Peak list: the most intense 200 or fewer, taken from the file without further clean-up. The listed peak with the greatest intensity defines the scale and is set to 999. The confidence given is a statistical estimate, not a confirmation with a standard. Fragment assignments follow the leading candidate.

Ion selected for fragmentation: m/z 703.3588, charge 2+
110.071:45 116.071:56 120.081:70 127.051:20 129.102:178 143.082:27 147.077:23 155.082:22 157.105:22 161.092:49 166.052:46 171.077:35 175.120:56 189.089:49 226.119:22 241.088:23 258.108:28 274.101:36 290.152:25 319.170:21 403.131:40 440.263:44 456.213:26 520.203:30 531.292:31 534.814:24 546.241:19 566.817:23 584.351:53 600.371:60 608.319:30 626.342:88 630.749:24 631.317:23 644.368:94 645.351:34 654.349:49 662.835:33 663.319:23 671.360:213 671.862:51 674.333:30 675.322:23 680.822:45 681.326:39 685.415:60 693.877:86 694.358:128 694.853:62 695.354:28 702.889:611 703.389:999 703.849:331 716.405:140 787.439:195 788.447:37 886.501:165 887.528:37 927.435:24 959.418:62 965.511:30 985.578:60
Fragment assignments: b2-H2O+ 127.051, y1+ 175.120, b3+ 274.101, b4-H2O+ 403.131, b5+ 520.203, y4+ 531.292, y10-CH4SO++ 534.814, y10++ 566.817, prec-CH4SO++ 671.360, prec-CH4SO++ isotope 671.862, prec-H2O++ 694.358, prec-H2O++ isotope 694.853, prec-H2O++ 2nd isotope 695.354, y6+ 716.405, y7+ 787.439, y7+ isotope 788.447, y8+ 886.501, y9+ 985.578
Suggested sequence: GSEM[Oxidation]VVAGKLQDR
Reliability: very strong, 99%
Molecular formula: C57H100N18O21S | Calculated monoisotopic mass: 1404.7031 Da | Mass error: -0.0 ppm | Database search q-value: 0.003 | Source protein: Inter-alpha-trypsin inhibitor heavy chain H4 (ITIH4, Q14624) | Residues: 488-500 | Taxon: Homo sapiens | Order not shown by the fragments: G1-E3, G8-K9, L10-D12

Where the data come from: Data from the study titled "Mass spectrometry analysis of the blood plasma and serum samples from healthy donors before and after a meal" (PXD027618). Organism: Homo sapiens. Conditions of this sample: material: blood serum; clinical group: healthy; extract: endogenous peptides (below 10 kDa ultrafiltrate, C18 desalted). Measurement was carried out with no protease digestion. Recorded on Q Exactive HF.